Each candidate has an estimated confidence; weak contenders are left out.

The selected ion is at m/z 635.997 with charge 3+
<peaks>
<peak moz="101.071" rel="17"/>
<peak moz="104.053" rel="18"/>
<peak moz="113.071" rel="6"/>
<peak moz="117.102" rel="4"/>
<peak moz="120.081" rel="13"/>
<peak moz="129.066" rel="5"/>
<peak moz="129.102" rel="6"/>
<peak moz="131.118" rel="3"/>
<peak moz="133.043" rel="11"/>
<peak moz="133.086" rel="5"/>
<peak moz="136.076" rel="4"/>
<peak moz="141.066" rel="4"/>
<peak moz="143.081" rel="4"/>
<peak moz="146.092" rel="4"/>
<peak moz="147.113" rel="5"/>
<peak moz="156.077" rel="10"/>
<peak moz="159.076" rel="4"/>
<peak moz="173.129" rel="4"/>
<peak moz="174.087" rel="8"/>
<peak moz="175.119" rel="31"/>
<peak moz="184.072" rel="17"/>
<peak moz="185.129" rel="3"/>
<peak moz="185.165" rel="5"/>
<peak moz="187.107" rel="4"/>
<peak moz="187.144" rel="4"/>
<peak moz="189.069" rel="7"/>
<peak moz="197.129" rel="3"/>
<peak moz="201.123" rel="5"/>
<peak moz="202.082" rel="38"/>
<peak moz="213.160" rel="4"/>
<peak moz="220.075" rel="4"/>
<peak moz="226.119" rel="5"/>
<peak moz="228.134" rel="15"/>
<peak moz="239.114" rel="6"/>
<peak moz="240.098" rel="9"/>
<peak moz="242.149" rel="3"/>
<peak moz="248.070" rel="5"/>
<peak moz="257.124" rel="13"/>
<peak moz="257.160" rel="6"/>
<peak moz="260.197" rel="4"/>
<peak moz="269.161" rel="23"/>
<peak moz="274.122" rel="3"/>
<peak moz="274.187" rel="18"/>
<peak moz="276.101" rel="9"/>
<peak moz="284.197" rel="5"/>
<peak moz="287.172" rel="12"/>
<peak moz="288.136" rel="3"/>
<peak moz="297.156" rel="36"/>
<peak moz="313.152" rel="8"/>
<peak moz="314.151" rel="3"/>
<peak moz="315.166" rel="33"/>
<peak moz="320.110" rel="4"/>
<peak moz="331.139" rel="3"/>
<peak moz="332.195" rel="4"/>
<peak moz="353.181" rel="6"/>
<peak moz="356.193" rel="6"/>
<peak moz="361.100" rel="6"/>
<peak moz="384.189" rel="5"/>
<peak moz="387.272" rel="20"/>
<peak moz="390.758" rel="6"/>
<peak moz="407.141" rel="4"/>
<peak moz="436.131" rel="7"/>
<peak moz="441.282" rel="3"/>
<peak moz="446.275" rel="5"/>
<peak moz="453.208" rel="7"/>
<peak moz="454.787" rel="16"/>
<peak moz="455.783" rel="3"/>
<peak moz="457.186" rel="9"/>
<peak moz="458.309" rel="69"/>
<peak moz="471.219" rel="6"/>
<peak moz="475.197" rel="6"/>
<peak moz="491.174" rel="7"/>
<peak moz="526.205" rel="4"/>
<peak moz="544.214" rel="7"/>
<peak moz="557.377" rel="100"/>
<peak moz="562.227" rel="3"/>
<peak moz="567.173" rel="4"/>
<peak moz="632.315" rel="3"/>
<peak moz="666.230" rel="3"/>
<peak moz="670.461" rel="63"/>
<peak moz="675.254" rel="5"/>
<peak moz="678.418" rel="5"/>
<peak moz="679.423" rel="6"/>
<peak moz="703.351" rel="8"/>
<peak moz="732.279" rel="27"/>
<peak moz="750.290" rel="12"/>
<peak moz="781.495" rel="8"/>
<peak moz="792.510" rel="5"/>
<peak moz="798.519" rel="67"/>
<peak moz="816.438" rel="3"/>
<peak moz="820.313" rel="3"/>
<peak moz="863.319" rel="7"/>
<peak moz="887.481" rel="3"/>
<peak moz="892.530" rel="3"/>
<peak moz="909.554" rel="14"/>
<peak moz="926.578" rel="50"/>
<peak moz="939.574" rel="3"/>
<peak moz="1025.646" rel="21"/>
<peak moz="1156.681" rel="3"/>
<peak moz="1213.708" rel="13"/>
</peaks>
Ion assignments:
y_1	175.119
y_2	274.187
y_3	387.272
y_4	458.309
y_5	557.377
y_6	670.461
y_7	798.519
y_8	926.578
y_9	1025.646
y_10	1156.681
y_11	1213.708
b_2	202.082
b_3	315.166
b_4	475.197
b_5	562.227
b_7	750.290
y_2-NH3	257.160
y_4-NH3	441.282
y_7-NH3	781.495
y_8-NH3	909.554
b_2-H2O	184.072
b_3-H2O	297.156
b_4-H2O	457.186
b_5-H2O	544.214
b_6-H2O	675.254
b_7-H2O	732.279
b_8-H2O	863.319
a_2	174.087
a_3	287.172
int. AL	185.129
int. LV-CO	185.165
int. MG	189.069
int. LV	213.160
int. C(cam)S-CO	220.075
int. VQ	228.134
int. QL	242.149
int. C(cam)S	248.070
int. QQ	257.124
int. LC(cam)	274.122
int. SMG	276.101
int. LVA	284.197
int. GMV	288.136
int. MGM	320.110
int. VQQ	356.193
int. SMGM	407.141
int. C(cam)SMG	436.131
Imm-Q	101.071
Imm-M	104.053
Imm-C(cam)	133.043
Likeliest peptide: (carb)-GTLC(cam)SMGMVQQLVALVR
Confidence: firm, 99%
PTMs: carbamylation on the N-terminus and carbamidomethylation on C4 | Chemical formula: C79H140N24O24S3 | Cleavages seen: 15 of 16 | Protein's organism: Homo sapiens | Measured neutral mass: 1904.969 Da | Residues whose order the peaks leave open: G1-T2

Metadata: The sample was taken from Homo sapiens. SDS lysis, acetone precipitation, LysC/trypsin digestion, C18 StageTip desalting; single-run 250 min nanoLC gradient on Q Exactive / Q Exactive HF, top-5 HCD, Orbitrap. Experimental condition: material: cell line; strain: SNU119. The peptides result from digestion with trypsin. Fragmentation used: HCD.